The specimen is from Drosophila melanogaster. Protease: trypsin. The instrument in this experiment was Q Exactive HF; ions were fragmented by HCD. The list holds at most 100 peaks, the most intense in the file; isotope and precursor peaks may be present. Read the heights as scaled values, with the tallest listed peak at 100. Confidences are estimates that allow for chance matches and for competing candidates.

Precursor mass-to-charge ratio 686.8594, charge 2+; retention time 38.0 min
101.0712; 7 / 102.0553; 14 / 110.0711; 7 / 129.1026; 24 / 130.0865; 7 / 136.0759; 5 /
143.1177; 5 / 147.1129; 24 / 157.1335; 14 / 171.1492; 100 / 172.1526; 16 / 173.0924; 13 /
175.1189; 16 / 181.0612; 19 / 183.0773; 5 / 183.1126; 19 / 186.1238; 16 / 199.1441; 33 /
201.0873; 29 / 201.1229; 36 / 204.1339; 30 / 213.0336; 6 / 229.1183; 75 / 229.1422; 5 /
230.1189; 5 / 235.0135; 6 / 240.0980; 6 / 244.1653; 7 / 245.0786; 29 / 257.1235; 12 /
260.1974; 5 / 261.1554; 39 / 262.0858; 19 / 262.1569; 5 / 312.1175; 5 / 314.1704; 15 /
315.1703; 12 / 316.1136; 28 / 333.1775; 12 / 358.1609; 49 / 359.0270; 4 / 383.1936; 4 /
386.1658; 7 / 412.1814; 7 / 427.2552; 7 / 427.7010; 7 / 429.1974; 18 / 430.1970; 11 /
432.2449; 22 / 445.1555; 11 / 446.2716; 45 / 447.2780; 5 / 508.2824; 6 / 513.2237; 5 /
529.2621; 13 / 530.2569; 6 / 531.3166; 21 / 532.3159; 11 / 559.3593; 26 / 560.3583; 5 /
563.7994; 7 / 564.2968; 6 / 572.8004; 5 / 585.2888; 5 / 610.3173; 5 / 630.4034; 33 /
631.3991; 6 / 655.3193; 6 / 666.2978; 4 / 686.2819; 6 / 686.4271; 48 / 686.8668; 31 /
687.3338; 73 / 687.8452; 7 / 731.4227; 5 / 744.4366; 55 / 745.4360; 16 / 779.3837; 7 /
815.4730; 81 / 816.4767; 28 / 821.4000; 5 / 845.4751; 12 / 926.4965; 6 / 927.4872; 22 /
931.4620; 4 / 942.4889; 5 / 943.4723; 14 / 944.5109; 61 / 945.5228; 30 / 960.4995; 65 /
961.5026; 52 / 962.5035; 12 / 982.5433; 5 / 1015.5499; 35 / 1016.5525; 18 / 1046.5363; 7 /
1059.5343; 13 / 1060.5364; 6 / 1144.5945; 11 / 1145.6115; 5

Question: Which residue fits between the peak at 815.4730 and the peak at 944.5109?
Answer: The match is glutamate (E): gap 129.0379, residue mass 129.0426.

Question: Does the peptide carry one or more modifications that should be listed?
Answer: Yes. Modification(s): carbamidomethylation on K10.

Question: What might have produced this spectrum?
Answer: LDEAEANALK(cam)GGK
Estimated confidence: probable, 90%
Lower-ranked matches: none

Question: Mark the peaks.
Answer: 815.4730: y8, 229.1183: b2, 944.5109: y9, 744.4366: y7, 358.1609: b3, 446.2716: y4, 261.1554: y3, 201.1229: a2, 1015.5499: y10, 204.1339: y2, 245.0786: internal DE, 201.0873: internal EA, 316.1136: internal DEA, 816.4767: y8 iso1, 559.3593: y5, 129.1026: y1-H2O, 147.1129: y1, 927.4872: y9-NH3, 1016.5525: y10 iso1, 429.1974: b4, 745.4360: y7 iso1, 186.1238: y2-H2O, 102.0553: Imm-E, 173.0924: internal EA-CO, 257.1235: internal ANA, 445.1555: internal DEAE, 1144.5945: y11, 430.1970: b4 iso1, 130.0865: y1-NH3, 563.7994: y11-H2O(2+), 386.1658: internal AEAN, 508.2824: y10(2+), 926.4965: y9-H2O, 564.2968: y11-H2O(2+) iso1, 572.8004: y11(2+), 230.1189: b2 iso1, 447.2780: y4 iso1, 262.1569: y3 iso1, 585.2888: b11(2+), 560.3583: y5 iso1, 183.0773: internal EA-H2O